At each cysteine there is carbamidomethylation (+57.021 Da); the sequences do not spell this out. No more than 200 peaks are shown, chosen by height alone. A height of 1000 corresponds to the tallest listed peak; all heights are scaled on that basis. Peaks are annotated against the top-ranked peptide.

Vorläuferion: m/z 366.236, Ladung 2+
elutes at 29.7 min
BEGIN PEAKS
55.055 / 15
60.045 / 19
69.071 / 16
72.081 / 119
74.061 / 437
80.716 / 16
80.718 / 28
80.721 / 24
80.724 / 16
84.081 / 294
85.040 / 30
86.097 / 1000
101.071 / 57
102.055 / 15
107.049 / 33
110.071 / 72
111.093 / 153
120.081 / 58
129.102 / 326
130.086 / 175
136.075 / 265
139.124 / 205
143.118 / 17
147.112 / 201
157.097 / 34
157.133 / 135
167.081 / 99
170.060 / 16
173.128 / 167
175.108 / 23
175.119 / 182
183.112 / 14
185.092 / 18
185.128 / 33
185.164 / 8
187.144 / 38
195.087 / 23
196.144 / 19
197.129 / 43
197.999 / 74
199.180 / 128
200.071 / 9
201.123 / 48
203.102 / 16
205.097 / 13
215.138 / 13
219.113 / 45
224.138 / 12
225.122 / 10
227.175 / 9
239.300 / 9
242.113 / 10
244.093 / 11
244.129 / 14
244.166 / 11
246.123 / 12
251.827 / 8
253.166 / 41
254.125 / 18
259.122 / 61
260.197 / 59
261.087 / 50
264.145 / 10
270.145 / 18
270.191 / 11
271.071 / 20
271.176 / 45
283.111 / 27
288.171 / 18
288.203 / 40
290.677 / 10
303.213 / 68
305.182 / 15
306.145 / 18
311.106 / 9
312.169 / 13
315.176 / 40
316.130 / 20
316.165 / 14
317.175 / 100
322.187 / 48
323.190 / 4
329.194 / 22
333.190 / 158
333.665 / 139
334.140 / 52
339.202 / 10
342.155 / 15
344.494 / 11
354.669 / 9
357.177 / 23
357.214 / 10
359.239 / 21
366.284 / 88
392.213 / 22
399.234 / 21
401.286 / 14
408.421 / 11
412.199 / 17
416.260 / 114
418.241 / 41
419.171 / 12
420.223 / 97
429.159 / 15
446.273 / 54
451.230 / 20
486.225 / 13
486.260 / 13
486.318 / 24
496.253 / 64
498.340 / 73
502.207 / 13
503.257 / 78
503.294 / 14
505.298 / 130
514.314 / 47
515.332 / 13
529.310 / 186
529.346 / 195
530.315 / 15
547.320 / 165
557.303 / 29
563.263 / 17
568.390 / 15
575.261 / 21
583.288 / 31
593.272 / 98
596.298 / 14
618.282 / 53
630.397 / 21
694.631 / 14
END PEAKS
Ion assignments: 147.112 = y1; 305.182 = y3; 392.213 = y4; 505.298 = y5; 227.175 = b2; 129.102 = y1-H2O; 130.086 = y1-NH3; 201.123 = y2-NH3; 199.180 = a2; 60.045 = Imm-S; 84.081 = Imm-K-NH3; 86.097 = Imm-L/I
Rank 1: LILSSAK (98%)
Chemical formula: C33H62N8O10 | Theoretical neutral mass: 730.4589 Da | Share of listed intensity explained: 29% | Bonds covered: 4 of 6

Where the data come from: The sample analysed here came from Schistosoma mansoni. Sample details: material: esophageal fragment of adult worm; time: adult, 45 days after mouse infection. The digesting enzyme was trypsin. Acquisition instrument: Q Exactive HF.